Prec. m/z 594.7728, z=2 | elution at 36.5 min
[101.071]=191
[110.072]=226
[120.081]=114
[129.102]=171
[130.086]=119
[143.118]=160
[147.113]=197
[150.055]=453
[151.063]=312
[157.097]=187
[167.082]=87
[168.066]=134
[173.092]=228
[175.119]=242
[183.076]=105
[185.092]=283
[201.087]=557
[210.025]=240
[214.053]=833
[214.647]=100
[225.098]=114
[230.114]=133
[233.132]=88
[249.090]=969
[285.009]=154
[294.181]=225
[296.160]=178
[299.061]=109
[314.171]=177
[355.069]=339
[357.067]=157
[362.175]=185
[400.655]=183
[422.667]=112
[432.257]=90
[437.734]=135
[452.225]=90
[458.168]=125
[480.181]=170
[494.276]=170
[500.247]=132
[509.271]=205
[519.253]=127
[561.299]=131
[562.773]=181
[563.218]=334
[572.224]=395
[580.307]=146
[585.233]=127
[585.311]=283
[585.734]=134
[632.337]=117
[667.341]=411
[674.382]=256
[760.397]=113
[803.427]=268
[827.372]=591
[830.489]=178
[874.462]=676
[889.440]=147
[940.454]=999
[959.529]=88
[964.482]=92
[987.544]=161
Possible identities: {"TM(+15.99)LC(+57.02)SASQFK": "confident"}
Modified residues: oxidation on M2 and carbamidomethylation on C4
Matched intensity: 33%
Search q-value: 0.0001
Protein match: CWF19-like protein 1 (Cwf19l1, Q8CI33)
Residues: 138-147
Taxon: Mus musculus
Observed mass: 1187.531 Da
Ion assignments: 101.071 (Q immonium), 120.081 (F immonium), 129.102 (y1-H2O), 130.086 (y1-NH3), 147.113 (y1), 185.092 (b2-CH4SO), 249.090 (b2), 294.181 (y2), 362.175 (b3), 509.271 (y4), 562.773 (p-CH4SO 2+), 580.307 (y5), 667.341 (y6), 827.372 (y7), 940.454 (y8)

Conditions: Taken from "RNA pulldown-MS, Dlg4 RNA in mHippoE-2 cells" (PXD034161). Source organism: Mus musculus. Recorded for this sample: strain: mHippoE-2; material: hippocampal cell line lysate; extract: RNA pulldown, streptavidin-agarose, biotin elution. The peptides come from proteins digested with trypsin. Spectra from Q Exactive HF.